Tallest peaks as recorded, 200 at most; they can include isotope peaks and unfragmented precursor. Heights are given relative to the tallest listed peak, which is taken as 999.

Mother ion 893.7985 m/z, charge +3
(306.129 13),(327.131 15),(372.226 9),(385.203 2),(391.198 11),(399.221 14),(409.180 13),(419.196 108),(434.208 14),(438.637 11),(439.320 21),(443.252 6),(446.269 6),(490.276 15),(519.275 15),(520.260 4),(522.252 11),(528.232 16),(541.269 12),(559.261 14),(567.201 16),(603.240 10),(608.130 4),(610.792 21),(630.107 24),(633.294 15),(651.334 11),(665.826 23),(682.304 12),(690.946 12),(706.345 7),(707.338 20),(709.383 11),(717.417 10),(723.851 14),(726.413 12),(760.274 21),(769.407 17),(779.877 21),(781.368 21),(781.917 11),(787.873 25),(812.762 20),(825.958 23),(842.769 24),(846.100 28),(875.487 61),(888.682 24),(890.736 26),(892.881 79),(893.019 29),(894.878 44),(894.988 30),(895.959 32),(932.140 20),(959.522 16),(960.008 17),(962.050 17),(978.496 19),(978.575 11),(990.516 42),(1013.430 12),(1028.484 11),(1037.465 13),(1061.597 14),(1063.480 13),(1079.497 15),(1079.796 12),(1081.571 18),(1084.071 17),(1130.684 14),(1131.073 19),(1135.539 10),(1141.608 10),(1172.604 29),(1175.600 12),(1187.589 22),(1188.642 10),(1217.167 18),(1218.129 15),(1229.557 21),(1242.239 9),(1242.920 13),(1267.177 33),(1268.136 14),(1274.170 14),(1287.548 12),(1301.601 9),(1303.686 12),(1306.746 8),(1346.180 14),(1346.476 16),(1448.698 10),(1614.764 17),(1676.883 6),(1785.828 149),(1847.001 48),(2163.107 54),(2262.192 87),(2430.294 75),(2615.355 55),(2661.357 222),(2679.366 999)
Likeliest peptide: M[+15.9949]TGLVDEAIDTK[+86.0368]SLLDASEEAIKK
Chance of being right: 35%
Also possible: none found
Precursor neutral mass: 2678.374 Da
Peak annotations: {"717.42": "y6", "875.49": "y8", "990.52": "y9", "1303.69": "y12", "1847.00": "y16", "959.52": "y17(2+)", "1081.57": "y19(2+)", "1131.07": "y20(2+)", "419.20": "b4", "633.29": "b6", "723.85": "b13-NH3(2+)", "779.88": "b14-H2O(2+)", "391.20": "a4", "2679.37": "p"}

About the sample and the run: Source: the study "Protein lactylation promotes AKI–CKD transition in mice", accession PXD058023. The analysed material came from Mus musculus. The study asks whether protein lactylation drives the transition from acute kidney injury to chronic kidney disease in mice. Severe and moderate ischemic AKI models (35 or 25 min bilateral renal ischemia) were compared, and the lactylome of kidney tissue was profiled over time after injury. Conditions of this sample: material: kidney. Digestion of the proteins employed trypsin. Measurements were performed with timsTOF Pro as the instrument. Note that fragments of known charge are reported as if singly charged.